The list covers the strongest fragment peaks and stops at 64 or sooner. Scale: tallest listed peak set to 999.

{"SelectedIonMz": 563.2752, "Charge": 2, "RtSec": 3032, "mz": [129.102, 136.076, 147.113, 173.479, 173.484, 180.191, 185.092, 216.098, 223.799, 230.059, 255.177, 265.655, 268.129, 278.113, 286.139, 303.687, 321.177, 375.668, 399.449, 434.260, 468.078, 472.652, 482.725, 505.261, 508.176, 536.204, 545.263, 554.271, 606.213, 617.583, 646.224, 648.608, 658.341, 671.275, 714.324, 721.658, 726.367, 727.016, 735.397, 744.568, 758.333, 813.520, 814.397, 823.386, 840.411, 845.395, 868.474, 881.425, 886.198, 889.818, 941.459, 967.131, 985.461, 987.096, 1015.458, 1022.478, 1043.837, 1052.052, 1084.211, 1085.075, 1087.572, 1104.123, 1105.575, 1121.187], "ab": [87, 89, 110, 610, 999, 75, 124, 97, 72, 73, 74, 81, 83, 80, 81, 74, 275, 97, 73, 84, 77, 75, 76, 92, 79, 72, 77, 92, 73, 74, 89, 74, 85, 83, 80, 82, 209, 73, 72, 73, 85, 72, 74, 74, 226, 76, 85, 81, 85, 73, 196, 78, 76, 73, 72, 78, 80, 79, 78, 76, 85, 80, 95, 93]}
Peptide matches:
1) [Acetyl]-AATNYELSSK, very high
Modified residues: acetylation on the N-terminus
Calculated mass: 1124.5350 Da
Explained intensity: 24%
Bond coverage: 6 of 9
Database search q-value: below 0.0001
From protein: Eukaryotic translation initiation factor 3 subunit E (CHLRE_12g498100v5, A8JGK5)
Protein positions: 2-11
Species: Chlamydomonas reinhardtii
Observed mass: 1124.536 Da
Residues the ladder does not order: A1-A2, Y5-E6
Annotated peaks: y1-18 (129.102) | imm Y (136.076) | y1 (147.113) | b2 (185.092) | b3-18 (268.129) | b3 (286.139) | y3 (321.177) | y4 (434.260) | precursor-18(2+) (554.271) | y6 (726.367) | y7-17 (823.386) | y7 (840.411) | y8 (941.459)

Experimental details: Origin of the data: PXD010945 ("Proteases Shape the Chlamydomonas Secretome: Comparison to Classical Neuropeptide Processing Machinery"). Sample species: Chlamydomonas reinhardtii. Sample conditions: material: soluble secretome of mating gametes; extract: SDS-PAGE gel slice, tryptic digest. Cleavage enzyme: trypsin. Fragmentation: HCD; instrument: Orbitrap Fusion.